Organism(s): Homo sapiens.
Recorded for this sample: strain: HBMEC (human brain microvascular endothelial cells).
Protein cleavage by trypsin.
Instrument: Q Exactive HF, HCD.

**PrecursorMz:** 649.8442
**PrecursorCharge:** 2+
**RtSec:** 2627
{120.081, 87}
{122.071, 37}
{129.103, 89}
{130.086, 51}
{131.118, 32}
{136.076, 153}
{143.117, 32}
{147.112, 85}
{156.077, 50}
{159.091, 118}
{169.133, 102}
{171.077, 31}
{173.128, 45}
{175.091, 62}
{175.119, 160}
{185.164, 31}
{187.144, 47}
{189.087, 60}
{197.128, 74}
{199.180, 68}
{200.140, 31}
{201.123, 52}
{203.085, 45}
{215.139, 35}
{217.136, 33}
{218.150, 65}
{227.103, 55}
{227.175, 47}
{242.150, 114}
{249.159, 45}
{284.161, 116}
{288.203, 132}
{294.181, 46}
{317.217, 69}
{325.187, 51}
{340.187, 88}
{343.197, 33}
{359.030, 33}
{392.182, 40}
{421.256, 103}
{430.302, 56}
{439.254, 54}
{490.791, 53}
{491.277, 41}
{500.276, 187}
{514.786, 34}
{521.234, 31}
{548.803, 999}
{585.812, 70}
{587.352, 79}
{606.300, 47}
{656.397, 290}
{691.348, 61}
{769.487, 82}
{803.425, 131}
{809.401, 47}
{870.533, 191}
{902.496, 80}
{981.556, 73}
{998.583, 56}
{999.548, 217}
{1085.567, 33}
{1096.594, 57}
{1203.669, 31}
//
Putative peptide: MAPPVTDLGELR (confidence 99%)
Formula: C56H95N15O18S; Theoretical neutral mass: 1297.6700 Da; Error: +2.9 ppm; Intensity explained: 39%; Bonds covered: 7 of 11; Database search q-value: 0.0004; From protein: Oxygen-dependent coproporphyrinogen-III oxidase, mitochondrial (CPOX, P36551); Location: 131-142; Protein's organism: Homo sapiens; Measured neutral mass: 1297.674 Da
Peak annotations: 175.119: y1+; 288.203: y2+; 587.352: y5+; 803.425: y7+; 902.496: y8+; 999.548: y9+; 500.276: y9++; 1096.594: y10+; 548.803: y10++; 203.085: b2+; 175.091: a2+; 294.181: int. PPV